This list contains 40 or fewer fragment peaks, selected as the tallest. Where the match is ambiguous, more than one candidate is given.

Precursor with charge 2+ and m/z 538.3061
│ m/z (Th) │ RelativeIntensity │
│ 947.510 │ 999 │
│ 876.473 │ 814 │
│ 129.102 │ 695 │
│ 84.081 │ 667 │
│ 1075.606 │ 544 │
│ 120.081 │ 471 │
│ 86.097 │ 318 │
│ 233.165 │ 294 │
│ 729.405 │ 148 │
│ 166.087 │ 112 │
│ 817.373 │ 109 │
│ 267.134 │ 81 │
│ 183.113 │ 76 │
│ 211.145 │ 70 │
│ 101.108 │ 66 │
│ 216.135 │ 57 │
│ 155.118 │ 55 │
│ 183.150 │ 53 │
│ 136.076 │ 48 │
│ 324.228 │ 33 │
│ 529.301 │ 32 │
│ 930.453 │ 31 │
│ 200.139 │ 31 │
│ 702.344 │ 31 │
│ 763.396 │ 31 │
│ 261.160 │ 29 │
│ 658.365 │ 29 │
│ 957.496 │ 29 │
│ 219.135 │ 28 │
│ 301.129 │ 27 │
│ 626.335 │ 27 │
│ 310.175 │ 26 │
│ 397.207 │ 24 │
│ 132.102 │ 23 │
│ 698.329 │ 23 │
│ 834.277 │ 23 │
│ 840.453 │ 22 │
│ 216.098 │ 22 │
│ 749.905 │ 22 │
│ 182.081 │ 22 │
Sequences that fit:
#1 KAFARPWSL (prob. 99%)
Modified residues: none
Calculated mass: 1074.5974 Da
Error: +0.2 ppm
Share of listed intensity explained: 68%
Bonds covered: 6 of 8
From protein: Zinc finger protein 579 (ZNF579, Q8NAF0)
Protein positions: 277-285
Taxon: Homo sapiens
Precursor neutral mass: 1074.598 Da
Fragment ions: 947.510 = y8, 876.473 = y7, 84.081 = immonium K-NH3, 1075.606 = parent, 120.081 = immonium F, 86.097 = immonium L/I, 729.405 = y6, 183.113 = b2-NH3, 101.108 = a1, 529.301 = parent-H2O²⁺, 200.139 = b2, 658.365 = y5, 219.135 = y2, 132.102 = y1, 840.453 = b7-NH3
Further peaks fit a co-eluting peptide: FLDGTFSKY (2+), giving 182.081 = y1, 261.160 = b2, 310.175 = y2, 397.207 = y3, 702.344 = y6, 817.373 = y7, 930.453 = y8

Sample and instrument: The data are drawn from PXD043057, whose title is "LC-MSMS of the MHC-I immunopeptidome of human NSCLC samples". The sample comes from Homo sapiens. Sample conditions: material: lung tumor tissue; clinical group: non-small cell lung carcinoma; extract: MHC class I immunoprecipitation (W6/32), eluted peptides. The peptides under study were measured in the absence of a protease digestion step. Acquisition was done on orbitrap.